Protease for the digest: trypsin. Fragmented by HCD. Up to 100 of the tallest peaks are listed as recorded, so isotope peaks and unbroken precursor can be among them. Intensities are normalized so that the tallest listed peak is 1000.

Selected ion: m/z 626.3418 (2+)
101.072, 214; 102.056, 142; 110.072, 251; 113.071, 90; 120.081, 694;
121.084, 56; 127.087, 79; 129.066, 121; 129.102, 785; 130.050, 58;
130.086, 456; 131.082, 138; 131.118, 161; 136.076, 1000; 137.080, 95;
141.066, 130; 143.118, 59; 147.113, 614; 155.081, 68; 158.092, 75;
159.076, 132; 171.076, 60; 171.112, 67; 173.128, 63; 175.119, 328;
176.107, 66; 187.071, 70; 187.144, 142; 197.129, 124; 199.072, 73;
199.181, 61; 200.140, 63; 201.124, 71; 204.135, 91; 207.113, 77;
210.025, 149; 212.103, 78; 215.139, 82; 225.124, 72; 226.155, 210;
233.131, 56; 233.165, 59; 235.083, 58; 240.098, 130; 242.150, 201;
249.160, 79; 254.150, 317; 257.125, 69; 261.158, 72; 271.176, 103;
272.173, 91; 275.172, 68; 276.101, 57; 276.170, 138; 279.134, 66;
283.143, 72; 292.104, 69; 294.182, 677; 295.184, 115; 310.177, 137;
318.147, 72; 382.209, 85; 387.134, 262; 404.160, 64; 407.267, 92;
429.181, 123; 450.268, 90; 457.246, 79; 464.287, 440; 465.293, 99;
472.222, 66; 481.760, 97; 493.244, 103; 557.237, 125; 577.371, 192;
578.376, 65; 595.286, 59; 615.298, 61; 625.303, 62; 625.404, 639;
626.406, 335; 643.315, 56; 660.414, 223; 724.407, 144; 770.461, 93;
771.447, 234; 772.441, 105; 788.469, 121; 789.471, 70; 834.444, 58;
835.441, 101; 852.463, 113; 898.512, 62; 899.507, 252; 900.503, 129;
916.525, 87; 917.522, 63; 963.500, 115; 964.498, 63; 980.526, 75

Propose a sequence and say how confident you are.
GTIQQM[Oxidation]IGIFK
Reliability: almost certain

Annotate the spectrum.
y1 +K (147.113), y2 +F (294.182), y3 +I (407.267), y4 +G (464.287), y5 +I (577.371), y6 +M[Oxidation] (724.407), y7 +Q (852.463), y8 +Q (980.526), b2 +GT (159.076), y1-H2O (129.102), y1-NH3 (130.086), y2-H2O (276.170), y7-CH4SO (788.469), y7-NH3 (835.441), y8-CH4SO (916.525), y8-NH3 (963.500), b2-H2O (141.066), b3-H2O (254.150), b4-H2O (382.209), a2 (131.082), M[Oxidation]IG internal (318.147), QQM[Oxidation] internal (404.160), Imm-Q (101.072), Imm-F (120.081), Imm-F isotope (121.084), y2 isotope (295.184), y4 isotope (465.293), y5 isotope (578.376), y7-CH4SO isotope (789.471), y8-CH4SO isotope (917.522), y8-NH3 isotope (964.498)

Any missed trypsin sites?
Zero.

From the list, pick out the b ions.
b2.